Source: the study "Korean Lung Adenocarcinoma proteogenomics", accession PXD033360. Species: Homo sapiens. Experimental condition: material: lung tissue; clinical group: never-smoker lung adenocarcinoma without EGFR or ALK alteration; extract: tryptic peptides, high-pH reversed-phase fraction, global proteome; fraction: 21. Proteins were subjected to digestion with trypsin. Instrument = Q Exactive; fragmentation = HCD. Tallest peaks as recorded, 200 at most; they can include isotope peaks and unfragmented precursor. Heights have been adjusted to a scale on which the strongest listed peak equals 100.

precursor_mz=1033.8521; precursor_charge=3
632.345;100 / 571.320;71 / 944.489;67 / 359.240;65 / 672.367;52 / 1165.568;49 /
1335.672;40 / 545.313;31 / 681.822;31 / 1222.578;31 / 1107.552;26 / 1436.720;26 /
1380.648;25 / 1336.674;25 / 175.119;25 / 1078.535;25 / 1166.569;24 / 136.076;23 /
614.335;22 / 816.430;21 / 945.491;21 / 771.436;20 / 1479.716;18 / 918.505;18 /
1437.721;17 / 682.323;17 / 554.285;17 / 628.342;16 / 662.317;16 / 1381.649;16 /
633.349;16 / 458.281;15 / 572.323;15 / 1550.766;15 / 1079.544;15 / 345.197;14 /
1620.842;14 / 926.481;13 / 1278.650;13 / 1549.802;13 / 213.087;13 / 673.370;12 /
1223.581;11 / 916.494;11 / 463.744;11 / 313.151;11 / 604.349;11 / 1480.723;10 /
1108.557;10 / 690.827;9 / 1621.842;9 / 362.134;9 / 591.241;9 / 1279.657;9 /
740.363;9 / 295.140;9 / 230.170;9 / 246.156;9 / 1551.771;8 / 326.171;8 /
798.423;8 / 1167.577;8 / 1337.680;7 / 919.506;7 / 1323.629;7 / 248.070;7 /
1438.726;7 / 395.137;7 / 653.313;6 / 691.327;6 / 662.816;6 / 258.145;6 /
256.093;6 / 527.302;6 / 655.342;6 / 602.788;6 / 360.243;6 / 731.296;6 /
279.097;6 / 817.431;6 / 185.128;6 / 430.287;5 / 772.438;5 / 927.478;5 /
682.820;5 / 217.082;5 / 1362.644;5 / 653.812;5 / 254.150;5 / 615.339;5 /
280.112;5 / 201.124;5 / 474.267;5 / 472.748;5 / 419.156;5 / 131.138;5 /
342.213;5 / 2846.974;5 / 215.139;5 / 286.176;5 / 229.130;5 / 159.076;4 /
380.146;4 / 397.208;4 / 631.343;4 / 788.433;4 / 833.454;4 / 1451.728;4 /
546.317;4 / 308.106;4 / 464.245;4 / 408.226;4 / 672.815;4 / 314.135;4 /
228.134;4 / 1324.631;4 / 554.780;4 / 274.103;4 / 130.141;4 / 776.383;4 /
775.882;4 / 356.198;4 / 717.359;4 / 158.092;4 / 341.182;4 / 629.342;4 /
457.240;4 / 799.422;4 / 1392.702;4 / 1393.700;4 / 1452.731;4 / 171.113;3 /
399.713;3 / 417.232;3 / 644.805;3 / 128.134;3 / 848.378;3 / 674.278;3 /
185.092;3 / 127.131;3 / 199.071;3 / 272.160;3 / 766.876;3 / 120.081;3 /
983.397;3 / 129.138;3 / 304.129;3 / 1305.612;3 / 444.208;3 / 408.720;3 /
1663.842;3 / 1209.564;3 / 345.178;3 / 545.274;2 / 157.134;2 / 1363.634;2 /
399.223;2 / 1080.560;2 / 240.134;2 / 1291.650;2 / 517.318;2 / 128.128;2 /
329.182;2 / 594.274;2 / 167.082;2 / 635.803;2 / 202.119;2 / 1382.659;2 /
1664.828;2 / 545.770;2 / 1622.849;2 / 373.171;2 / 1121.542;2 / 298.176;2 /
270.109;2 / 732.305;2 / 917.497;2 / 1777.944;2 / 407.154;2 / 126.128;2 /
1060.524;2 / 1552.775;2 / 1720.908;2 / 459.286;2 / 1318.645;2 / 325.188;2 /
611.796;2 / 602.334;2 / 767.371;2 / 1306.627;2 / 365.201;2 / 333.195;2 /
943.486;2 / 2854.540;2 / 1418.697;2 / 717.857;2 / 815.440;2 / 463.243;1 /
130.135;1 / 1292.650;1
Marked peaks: y1 +R = 175.119; y2 +A = 246.156; y3 +L = 359.240; y4 +D = 474.267; y5 +P = 571.320; y6 +T = 672.367; y7 +V = 771.436; y8 +F = 918.505; y9 +C(cam) = 1078.535; y10 +S = 1165.568; y11 +L = 1278.650; y12 +G = 1335.672; y13 +T = 1436.720; y14 +L = 1549.802; y15 +A = 1620.842; b1 +(tmt)-D = 345.197; b2 +L = 458.281; b3 +S = 545.313; b4 +S = 632.345; b6 +PS = 816.430; b7 +Q = 944.489; b8 +Y = 1107.552; b9 +D = 1222.578; b10 +T = 1323.629; b11 +G = 1380.648; b12 +V = 1479.716; b13 +A = 1550.766; b14 +L = 1663.842; y1-17 = 158.092; y2-17 = 229.130; y3-17 = 342.213; y4-17 = 457.240; y6-17 = 655.342; y9-18 = 1060.524; y12-17 = 1318.645; b3-18 = 527.302; b4-18 = 614.335; b6-18 = 798.423; b7-18 = 926.481; b10-18 = 1305.612; b11-18 = 1362.644; a2 = 430.287; a3 = 517.318; a4 = 604.349; a6 = 788.433; a7 = 916.494; a12 = 1451.728; internal-AL-28 = 157.134; internal-TG = 159.076; internal-SP-18 = 167.082; internal-VA = 171.113; internal-SP = 185.092; internal-AL = 185.128; internal-DT-18 = 199.071; internal-LS = 201.124; internal-PD = 213.087; internal-LT = 215.139; internal-DT = 217.082; internal-GVA = 228.134; internal-TGV-18 = 240.134; internal-SC(cam) = 248.070; internal-LTG-18 = 254.150; internal-DTG-18 = 256.093; internal-TGV = 258.145; internal-LTG = 272.160; internal-DTG = 274.103; internal-YD = 279.097; internal-C(cam)F-28 = 280.112; internal-ALT = 286.176; internal-PSQ-18 = 295.140; internal-VTP = 298.176; internal-C(cam)F = 308.106; internal-PSQ = 313.151; internal-TPD = 314.135; internal-PDL = 326.171; internal-TGVA = 329.182; internal-YDT-18 = 362.134; internal-DTGV = 373.171; internal-YDT = 380.146; internal-SC(cam)F = 395.137; internal-PDLA = 397.208; internal-QYD = 407.154; internal-PSQYD = 591.241; Imm-F = 120.081; Imm-Y = 136.076; cleaved tag = 230.170; tag reporter = 126.128; tag reporter = 127.131; tag reporter = 128.128; tag reporter = 128.134; tag reporter = 129.138; tag reporter = 130.135; tag reporter = 130.141; tag reporter = 131.138; y3 isotope = 360.243; b2 isotope = 459.286; b3 isotope = 546.317; y5 isotope = 572.323; b4-18 isotope = 615.339; b4 isotope = 633.349; y6 isotope = 673.370; y7 isotope = 772.438; b6-18 isotope = 799.422; b6 isotope = 817.431; a7 isotope = 917.497; y8 isotope = 919.506; b7-18 isotope = 927.478; b7 isotope = 945.491; y9 isotope = 1079.544; b8 isotope = 1108.557; y10 isotope = 1166.569; y10 2nd isotope = 1167.577; b9 isotope = 1223.581; y11 isotope = 1279.657; b10 isotope = 1324.631; y12 isotope = 1336.674; y12 2nd isotope = 1337.680; b11 isotope = 1381.649; b11 2nd isotope = 1382.659; y13 isotope = 1437.721; y13 2nd isotope = 1438.726; a12 isotope = 1452.731; b12 isotope = 1480.723; b13 isotope = 1551.771; b13 2nd isotope = 1552.775; y15 isotope = 1621.842; y15 2nd isotope = 1622.849
Proposed sequence: (tmt)-DLSSPSQYDTGVALTGLSC(cam)FVTPDLAR
Probability correct: 99%
Formula: C132[13C]4H216N33[15N]O46S
Theoretical neutral mass: 3098.5433 Da
Precursor mass error: -2.9 ppm
Explained intensity: 82%
Bonds covered: 25 of 26
Protein's organism: Homo sapiens